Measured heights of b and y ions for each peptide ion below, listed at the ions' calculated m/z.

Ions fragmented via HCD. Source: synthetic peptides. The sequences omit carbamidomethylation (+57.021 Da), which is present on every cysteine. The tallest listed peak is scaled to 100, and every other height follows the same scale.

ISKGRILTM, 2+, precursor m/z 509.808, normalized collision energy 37
mz[150.058]=22 [y1], mz[201.123]=9 [b2], mz[251.106]=24 [y2], mz[271.674]=3 [b5^2], mz[328.216]=6 [b6^2], mz[364.190]=1 [y3], mz[384.758]=1 [b7^2], mz[409.749]=15 [y7^2],
mz[453.265]=21 [y8^2], mz[542.341]=12 [b5], mz[633.375]=2 [y5], mz[655.425]=20 [b6], mz[690.397]=81 [y6], mz[768.509]=9 [b7], mz[818.492]=51 [y7], mz[869.557]=2 [b8],
mz[905.524]=100 [y8]

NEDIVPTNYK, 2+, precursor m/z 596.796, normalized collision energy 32
mz[147.113]=4 [y1], mz[244.093]=48 [b2], mz[310.176]=6 [y2], mz[311.663]=2 [y5^2], mz[359.120]=51 [b3], mz[424.219]=11 [y3], mz[472.204]=10 [b4], mz[525.267]=7 [y4],
mz[622.320]=100 [y5], mz[721.388]=28 [y6], mz[834.472]=7 [y7], mz[949.499]=16 [y8]

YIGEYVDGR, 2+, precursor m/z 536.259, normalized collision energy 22
mz[232.140]=4 [y2], mz[277.155]=30 [b2], mz[334.176]=3 [b3], mz[347.167]=2 [y3], mz[446.236]=5 [y4], mz[454.727]=3 [y8^2], mz[463.219]=5 [b4], mz[609.299]=13 [y5],
mz[626.282]=2 [b5], mz[738.342]=4 [y6], mz[795.363]=100 [y7], mz[908.447]=4 [y8]

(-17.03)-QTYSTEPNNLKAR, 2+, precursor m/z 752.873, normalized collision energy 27
mz[175.119]=6 [y1], mz[213.087]=1 [b2], mz[246.156]=8 [y2], mz[374.251]=9 [y3], mz[376.150]=11 [b3], mz[406.741]=15 [y7^2], mz[463.182]=12 [b4], mz[471.262]=3 [y8^2],
mz[487.335]=2 [y4], mz[521.786]=8 [y9^2], mz[564.230]=2 [b5], mz[565.302]=13 [y10^2], mz[601.378]=3 [y5], mz[646.833]=5 [y11^2], mz[715.421]=2 [y6], mz[812.474]=100 [y7],
mz[941.516]=20 [y8], mz[1042.564]=14 [y9], mz[1129.596]=7 [y10], mz[1131.495]=4 [b10]

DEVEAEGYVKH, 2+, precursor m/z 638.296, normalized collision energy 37
mz[156.077]=100 [y1], mz[245.077]=86 [b2], mz[284.172]=18 [y2], mz[344.145]=13 [b3], mz[383.240]=6 [y3], mz[402.206]=3 [y7^2], mz[473.188]=3 [b4], mz[546.303]=3 [y4],
mz[603.325]=9 [y5], mz[732.367]=6 [y6], mz[803.405]=13 [y7], mz[932.447]=8 [y8], mz[1031.516]=4 [y9]

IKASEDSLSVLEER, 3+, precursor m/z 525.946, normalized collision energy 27
mz[175.119]=5 [y1], mz[242.186]=4 [b2], mz[273.648]=9 [y4^2], mz[304.162]=16 [y2], mz[323.182]=5 [y5^2], mz[366.182]=5 [b7^2], mz[366.698]=4 [y6^2], mz[422.724]=2 [b8^2],
mz[433.204]=43 [y3], mz[466.240]=7 [b9^2], mz[515.774]=1 [b10^2], mz[529.298]=1 [b5], mz[546.288]=100 [y4], mz[644.325]=5 [b6], mz[645.357]=37 [y5], mz[731.357]=32 [b7],
mz[732.389]=86 [y6], mz[844.441]=18 [b8], mz[931.473]=17 [b9], mz[1030.542]=12 [b10]

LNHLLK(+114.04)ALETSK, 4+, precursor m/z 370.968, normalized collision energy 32
mz[147.113]=61 [y1], mz[234.145]=61 [y2], mz[335.193]=66 [y3], mz[365.193]=100 [b3], mz[464.235]=47 [y4], mz[478.277]=62 [b4], mz[577.319]=37 [y5], mz[591.361]=33 [b5],
mz[624.359]=9 [b10^2], mz[648.356]=40 [y6], mz[833.499]=9 [b6]

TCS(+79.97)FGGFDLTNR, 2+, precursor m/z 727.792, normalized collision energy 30
mz[175.119]=15 [y1], mz[262.086]=40 [b2], mz[289.162]=9 [y2], mz[390.210]=23 [y3], mz[429.084]=7 [b3], mz[503.294]=23 [y4], mz[513.754]=4 [y9^2], mz[618.321]=31 [y5],
mz[677.268]=3 [y11^2], mz[765.389]=21 [y6], mz[822.410]=50 [y7], mz[879.432]=100 [y8], mz[1026.500]=39 [y9], mz[1193.499]=23 [y10]

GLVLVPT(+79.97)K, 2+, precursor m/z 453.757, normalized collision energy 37
mz[147.113]=34 [y1], mz[171.113]=100 [b2], mz[270.181]=54 [b3], mz[383.265]=6 [b4], mz[425.180]=59 [y3], mz[524.248]=31 [y4], mz[637.332]=12 [y5], mz[736.400]=5 [y6]

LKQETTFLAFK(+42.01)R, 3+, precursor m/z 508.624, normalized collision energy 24
mz[175.119]=4 [y1], mz[242.186]=4 [b2], mz[246.650]=6 [y3^2], mz[282.169]=17 [y4^2], mz[338.711]=13 [y5^2], mz[345.224]=8 [y2], mz[351.195]=3 [b6^2], mz[412.245]=6 [y6^2],
mz[424.729]=6 [b7^2], mz[481.271]=7 [b8^2], mz[492.293]=53 [y3], mz[499.287]=3 [b4], mz[516.790]=1 [b9^2], mz[563.330]=100 [y4], mz[600.335]=3 [b5], mz[676.414]=33 [y5],
mz[701.383]=10 [b6], mz[705.891]=3 [y11^2], mz[823.482]=8 [y6], mz[848.451]=38 [b7], mz[961.535]=9 [b8], mz[1032.572]=3 [b9]

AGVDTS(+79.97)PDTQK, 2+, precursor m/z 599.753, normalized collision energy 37
mz[129.066]=15 [b2], mz[147.113]=24 [y1], mz[228.134]=14 [b3], mz[275.171]=16 [y2], mz[343.161]=16 [b4], mz[376.219]=43 [y3], mz[491.246]=6 [y4], mz[588.299]=100 [y5],
mz[971.372]=22 [y8]

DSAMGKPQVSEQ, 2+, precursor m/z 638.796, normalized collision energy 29
mz[147.076]=100 [y1], mz[203.066]=16 [b2], mz[274.103]=46 [b3], mz[276.119]=13 [y2], mz[363.151]=22 [y3], mz[405.144]=13 [b4], mz[408.189]=2 [b8^2], mz[457.724]=2 [b9^2],
mz[462.165]=8 [b5], mz[462.219]=5 [y4], mz[501.240]=1 [b10^2], mz[502.247]=6 [y9^2], mz[537.766]=4 [y10^2], mz[590.260]=8 [b6], mz[687.331]=40 [y6], mz[872.447]=71 [y8],
mz[914.440]=24 [b9], mz[1001.472]=12 [b10], mz[1003.488]=30 [y9], mz[1074.525]=8 [y10], mz[1130.515]=20 [b11]

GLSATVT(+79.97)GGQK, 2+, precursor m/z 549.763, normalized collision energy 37
mz[147.113]=29 [y1], mz[171.113]=95 [b2], mz[258.145]=61 [b3], mz[275.171]=19 [y2], mz[329.182]=3 [b4], mz[332.193]=23 [y3], mz[385.676]=8 [y7^2], mz[389.214]=100 [y4],
mz[570.228]=19 [y5], mz[669.297]=13 [y6], mz[770.344]=38 [y7], mz[841.382]=11 [y8], mz[928.414]=28 [y9]

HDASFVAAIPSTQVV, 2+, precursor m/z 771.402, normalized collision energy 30
mz[118.086]=3 [y1], mz[217.155]=8 [y2], mz[253.093]=5 [b2], mz[324.130]=4 [b3], mz[345.213]=4 [y3], mz[364.672]=3 [b7^2], mz[400.190]=9 [b8^2], mz[411.162]=3 [b4],
mz[446.261]=2 [y4], mz[456.732]=6 [b9^2], mz[505.259]=2 [b10^2], mz[558.231]=5 [b5], mz[630.346]=58 [y6], mz[657.299]=16 [b6], mz[712.862]=4 [b14^2], mz[728.336]=18 [b7],
mz[743.430]=7 [y7], mz[799.373]=64 [b8], mz[912.457]=100 [b9], mz[1096.542]=2 [b11], mz[1197.590]=2 [b12], mz[1325.648]=3 [b13]